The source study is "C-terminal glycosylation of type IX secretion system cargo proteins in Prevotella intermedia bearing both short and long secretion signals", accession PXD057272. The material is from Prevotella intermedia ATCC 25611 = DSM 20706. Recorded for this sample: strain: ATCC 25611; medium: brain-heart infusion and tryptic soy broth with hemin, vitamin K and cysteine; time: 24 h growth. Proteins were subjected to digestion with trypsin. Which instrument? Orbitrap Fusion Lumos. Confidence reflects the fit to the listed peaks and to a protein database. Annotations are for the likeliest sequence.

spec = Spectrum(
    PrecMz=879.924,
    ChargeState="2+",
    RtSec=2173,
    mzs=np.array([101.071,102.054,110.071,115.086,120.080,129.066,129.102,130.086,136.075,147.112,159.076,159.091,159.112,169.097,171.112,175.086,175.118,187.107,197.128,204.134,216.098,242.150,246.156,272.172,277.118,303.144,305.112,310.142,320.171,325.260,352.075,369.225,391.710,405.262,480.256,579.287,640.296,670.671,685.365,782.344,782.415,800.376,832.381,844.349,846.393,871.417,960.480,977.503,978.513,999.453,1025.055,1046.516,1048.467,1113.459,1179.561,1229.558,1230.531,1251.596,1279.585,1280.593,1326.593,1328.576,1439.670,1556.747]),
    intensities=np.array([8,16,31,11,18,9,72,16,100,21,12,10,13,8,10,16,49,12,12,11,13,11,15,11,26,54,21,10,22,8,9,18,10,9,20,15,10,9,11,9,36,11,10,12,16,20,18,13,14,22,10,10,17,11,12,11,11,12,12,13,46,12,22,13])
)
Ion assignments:
102.054 → Imm-E
136.075 → Imm-Y
159.091 → Imm-W
175.118 → y1
246.156 → y2
303.144 → b2-NH3
320.171 → b2
405.262 → a3
480.256 → y4
640.296 → b10++
782.344 → y6-NH3
871.417 → precursor-NH3++
960.480 → b8
999.453 → y8
1251.596 → a10
1279.585 → b10
1280.593 → b10 isotope
1326.593 → y11
1439.670 → y12
Candidates, best first:
#1 YRLPTEAEW[Trp->Kynurenin]EYAAR | 90%
Theoretical neutral mass: 1757.8373 Da | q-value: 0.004 | Observed mass: 1757.833 Da